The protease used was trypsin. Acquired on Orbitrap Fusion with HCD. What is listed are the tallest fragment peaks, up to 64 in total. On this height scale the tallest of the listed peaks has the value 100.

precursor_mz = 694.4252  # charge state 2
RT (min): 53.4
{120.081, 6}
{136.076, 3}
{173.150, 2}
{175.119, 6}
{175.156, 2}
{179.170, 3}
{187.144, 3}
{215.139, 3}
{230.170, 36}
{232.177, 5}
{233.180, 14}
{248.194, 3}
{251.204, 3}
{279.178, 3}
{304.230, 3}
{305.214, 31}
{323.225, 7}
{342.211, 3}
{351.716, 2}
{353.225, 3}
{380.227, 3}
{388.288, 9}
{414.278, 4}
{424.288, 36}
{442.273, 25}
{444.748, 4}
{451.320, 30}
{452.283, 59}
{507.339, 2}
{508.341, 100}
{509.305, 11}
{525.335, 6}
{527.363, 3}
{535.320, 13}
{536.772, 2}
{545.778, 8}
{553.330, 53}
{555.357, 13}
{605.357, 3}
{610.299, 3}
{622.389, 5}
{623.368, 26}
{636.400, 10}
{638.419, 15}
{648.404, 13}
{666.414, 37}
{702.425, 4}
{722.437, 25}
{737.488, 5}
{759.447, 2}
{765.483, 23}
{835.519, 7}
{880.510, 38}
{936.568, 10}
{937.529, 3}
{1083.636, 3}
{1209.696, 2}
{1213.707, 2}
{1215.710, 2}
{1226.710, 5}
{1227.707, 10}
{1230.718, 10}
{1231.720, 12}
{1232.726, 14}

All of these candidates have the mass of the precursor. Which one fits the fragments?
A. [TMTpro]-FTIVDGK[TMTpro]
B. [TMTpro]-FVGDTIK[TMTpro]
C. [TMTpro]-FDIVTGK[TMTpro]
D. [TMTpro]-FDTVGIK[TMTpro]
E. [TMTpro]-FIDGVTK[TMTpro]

The answer is A, [TMTpro]-FTIVDGK[TMTpro].

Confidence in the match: confident
Fragment assignments:
120.08 imm. F
187.14 internal-TI-CO
215.14 internal-TI
305.21 whole tag
424.29 a1
451.32 y1
452.28 b1
508.34 y2
525.34 a2
535.32 b2-H2O
553.33 b2
605.36 y3-H2O
623.37 y3
638.42 a3
648.40 b3-H2O
666.41 b3
722.44 y4
737.49 a4
765.48 b4
835.52 y5
880.51 b5
936.57 y6
937.53 b6